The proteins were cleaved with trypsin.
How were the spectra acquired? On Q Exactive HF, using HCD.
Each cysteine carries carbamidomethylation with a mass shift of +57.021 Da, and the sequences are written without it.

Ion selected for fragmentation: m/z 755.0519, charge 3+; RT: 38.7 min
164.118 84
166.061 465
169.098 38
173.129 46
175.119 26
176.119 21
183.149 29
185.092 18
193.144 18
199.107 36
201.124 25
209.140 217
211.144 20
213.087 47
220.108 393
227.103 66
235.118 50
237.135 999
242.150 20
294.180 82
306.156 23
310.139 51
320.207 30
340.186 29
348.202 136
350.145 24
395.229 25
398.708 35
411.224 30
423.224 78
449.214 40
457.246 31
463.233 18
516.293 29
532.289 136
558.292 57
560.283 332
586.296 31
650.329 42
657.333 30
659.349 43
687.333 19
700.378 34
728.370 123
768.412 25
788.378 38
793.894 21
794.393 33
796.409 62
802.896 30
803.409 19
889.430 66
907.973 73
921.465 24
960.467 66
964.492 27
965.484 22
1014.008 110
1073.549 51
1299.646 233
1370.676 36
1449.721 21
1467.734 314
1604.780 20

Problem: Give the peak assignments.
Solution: 294.180 = y2, 457.246 = y3, 558.292 = y4, 687.333 = y5, 788.378 = y6, 889.430 = y7, 960.467 = y8, 1073.549 = y9, 1299.646 = y11, 650.329 = y11²⁺, 1370.676 = y12, 1467.734 = y13, 1604.780 = y14, 802.896 = y14²⁺, 907.973 = y16²⁺, 965.484 = y17²⁺, 1014.008 = y18²⁺, 237.135 = b2, 449.214 = b4, 659.349 = b6, 796.409 = b7, 398.708 = b7²⁺, 964.492 = b9, 1449.721 = y13-H2O, 793.894 = y14-H2O²⁺, 794.393 = y14-NH3²⁺, 209.140 = a2, 768.412 = a7, 169.098 = internal PA, 183.149 = internal PL-CO, 185.092 = internal PD-CO, 199.107 = internal PE-CO, 211.144 = internal PL, 213.087 = internal PD, 227.103 = internal PE, 235.118 = internal HP, 306.156 = internal HPA, 310.139 = internal PDP, 340.186 = internal PEL, 348.202 = internal PLH, 350.145 = internal HPD, 411.224 = internal APEL, 423.224 = internal PDPL, 463.233 = internal DPLH, 516.293 = internal PLHPA, 560.283 = internal PDPLH, 657.333 = internal PDPLHP

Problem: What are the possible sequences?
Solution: VHPDPLHPAPELATTETYFK
Conf.: confident